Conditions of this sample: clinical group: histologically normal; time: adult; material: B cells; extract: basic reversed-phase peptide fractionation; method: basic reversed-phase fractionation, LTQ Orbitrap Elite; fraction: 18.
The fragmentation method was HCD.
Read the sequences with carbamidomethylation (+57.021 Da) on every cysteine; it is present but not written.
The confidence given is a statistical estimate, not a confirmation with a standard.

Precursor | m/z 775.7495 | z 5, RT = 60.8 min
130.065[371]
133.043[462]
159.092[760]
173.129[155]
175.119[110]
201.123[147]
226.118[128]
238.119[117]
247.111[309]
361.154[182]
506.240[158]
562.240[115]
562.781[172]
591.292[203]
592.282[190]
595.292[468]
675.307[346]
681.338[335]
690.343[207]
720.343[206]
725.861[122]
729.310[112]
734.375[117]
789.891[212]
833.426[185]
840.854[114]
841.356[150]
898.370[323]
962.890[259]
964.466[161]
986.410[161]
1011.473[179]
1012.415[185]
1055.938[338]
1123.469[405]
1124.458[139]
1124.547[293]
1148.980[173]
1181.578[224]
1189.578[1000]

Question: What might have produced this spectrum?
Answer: {"PGAEEREELLGPTAQWSVEDEEEAVHEQCQHER": "99%"}

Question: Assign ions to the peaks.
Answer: immonium C(cam) 133.043, immonium W 159.092, y1 175.119, b3 226.118, b9^2 506.240, y8^2 562.240, b10^2 562.781, b11^2 591.292, b13-H2O^2 681.338, b13^2 690.343, b14^2 725.861, y5 729.310, b15^2 789.891, y13^2 840.854, y13^2 M+1 841.356, y14^2 898.370, y15^2 962.890, y7 986.410, b9 1011.473, y16^2 1012.415, y17^2 1055.938, y8 1123.469, b10 1124.547, y18^2 1148.980, b11 1181.578

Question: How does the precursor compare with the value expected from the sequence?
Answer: Error -0.6 ppm vs. calculated m/z 775.7500.

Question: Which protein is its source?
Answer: Lymphocyte-specific protein 1 (LSP1, P33241), residues 8 to 40.